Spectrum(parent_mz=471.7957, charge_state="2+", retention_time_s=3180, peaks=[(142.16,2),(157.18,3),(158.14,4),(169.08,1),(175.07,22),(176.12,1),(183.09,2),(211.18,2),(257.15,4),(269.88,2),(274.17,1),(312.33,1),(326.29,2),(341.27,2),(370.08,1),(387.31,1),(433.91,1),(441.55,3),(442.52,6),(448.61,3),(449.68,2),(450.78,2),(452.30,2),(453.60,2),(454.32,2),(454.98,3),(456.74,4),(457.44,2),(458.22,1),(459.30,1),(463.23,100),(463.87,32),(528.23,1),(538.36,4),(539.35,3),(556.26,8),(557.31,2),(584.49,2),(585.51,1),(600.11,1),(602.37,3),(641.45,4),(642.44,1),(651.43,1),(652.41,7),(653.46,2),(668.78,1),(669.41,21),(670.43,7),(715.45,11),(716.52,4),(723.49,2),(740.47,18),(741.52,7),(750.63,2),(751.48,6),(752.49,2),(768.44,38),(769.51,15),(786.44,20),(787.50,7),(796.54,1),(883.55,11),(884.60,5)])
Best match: RALQSLVR
Chance of being right: 0.99
Modified residues: none; Monoisotopic mass: 941.5770 Da; Mass error: -0.2 ppm; Matched intensity: 71%; Bond coverage: 6 of 7; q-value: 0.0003; Order not fixed by the main ion series: Q4-S5
Annotated peaks: 158.14 y1-17; 175.07 y1; 257.15 y2-17; 341.27 b3; 463.23 prec-18(2+); 538.36 b5-18; 556.26 b5; 557.31 b5 M+1; 602.37 y5; 641.45 a6; 652.41 b6-17; 653.46 b6-17 M+1; 669.41 b6; 670.43 b6 M+1; 715.45 y6; 716.52 y6 M+1; 740.47 a7; 751.48 b7-17; 752.49 b7-17 M+1; 768.44 b7; 769.51 b7 M+1; 786.44 y7; 787.50 y7 M+1

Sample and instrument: The proteins were cleaved with trypsin. MS/MS on LTQ Orbitrap, fragmentation by CID. Fragment masses are of low resolution, good to about 0.5 m/z.